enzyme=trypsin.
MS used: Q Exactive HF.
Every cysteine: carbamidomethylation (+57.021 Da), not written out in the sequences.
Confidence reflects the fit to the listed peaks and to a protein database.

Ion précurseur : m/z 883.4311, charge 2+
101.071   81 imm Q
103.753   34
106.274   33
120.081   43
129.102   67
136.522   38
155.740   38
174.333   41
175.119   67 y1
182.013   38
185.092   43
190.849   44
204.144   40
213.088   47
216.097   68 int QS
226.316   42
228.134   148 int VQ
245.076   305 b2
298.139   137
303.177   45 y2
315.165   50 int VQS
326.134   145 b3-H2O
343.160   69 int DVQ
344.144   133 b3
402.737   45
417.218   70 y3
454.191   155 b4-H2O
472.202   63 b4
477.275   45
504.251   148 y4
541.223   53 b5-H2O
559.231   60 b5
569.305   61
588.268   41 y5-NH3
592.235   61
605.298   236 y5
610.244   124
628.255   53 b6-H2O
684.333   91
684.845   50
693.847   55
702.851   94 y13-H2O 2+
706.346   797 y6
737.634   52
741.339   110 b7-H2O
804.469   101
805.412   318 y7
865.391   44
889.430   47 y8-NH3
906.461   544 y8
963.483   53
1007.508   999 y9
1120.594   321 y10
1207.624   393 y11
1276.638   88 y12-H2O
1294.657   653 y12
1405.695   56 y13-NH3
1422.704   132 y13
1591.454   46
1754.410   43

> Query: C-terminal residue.
R, arginine.

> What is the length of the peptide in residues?
Peptide length = 16 residues.

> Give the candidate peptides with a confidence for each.
EDVQSSLTTVTTSNQR (confidence 99%)

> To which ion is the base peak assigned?
The signal at m/z 1007.508 is annotated y9: the last 9 residues (TTVTTSNQR), charge 1+.